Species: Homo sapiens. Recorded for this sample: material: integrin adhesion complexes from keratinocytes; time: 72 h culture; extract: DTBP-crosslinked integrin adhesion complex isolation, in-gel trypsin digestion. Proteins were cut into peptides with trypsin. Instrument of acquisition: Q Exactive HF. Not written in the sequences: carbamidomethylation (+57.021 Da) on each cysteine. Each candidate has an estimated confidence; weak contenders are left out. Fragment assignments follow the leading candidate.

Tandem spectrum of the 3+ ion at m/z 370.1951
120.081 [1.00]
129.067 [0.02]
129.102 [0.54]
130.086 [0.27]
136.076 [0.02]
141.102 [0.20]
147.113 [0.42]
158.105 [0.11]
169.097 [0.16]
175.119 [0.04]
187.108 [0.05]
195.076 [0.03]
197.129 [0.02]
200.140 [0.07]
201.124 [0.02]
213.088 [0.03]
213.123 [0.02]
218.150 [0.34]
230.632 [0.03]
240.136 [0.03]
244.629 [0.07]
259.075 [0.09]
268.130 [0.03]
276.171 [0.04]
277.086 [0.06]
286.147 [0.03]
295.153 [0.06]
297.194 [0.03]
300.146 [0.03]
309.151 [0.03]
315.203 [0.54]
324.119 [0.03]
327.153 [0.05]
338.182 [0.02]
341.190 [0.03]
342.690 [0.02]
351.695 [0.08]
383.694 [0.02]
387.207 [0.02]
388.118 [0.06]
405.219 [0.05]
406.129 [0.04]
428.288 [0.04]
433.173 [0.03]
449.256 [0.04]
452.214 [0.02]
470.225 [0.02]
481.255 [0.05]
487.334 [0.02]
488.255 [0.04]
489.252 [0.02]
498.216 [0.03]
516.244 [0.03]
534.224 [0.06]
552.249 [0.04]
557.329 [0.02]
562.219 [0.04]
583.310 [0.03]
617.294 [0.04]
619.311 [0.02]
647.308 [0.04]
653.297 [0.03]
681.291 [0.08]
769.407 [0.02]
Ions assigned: 147.113 -> y1, 218.150 -> y2, 315.203 -> y3, 158.105 -> y3++, 428.288 -> y4, 557.329 -> y5, 481.255 -> y8++, 276.171 -> b2, 552.249 -> b4, 681.291 -> b5, 129.102 -> y1-H2O, 130.086 -> y1-NH3, 200.140 -> y2-H2O, 201.124 -> y2-NH3, 297.194 -> y3-H2O, 769.407 -> y7-CH4SO, 449.256 -> y8-CH4SO++, 387.207 -> b3-H2O, 617.294 -> b5-CH4SO, 653.297 -> a5, 141.102 -> internal PA-CO, 169.097 -> internal PA, 259.075 -> internal EM(+15.99)-H2O, 277.086 -> internal EM(+15.99), 388.118 -> internal EM(+15.99)E-H2O, 406.129 -> internal EM(+15.99)E, 534.224 -> internal KEM(+15.99)E, 120.081 -> Imm-F
Top candidate: FKEM(+15.99)ELPAK
Certainty: 99%
Close rivals: none found
Formula: C50H81N11O15S
Calculated mass: 1107.5634 Da
Precursor error: +0.0 ppm
Protein: Plectin (PLEC, Q15149)
Protein's organism: Homo sapiens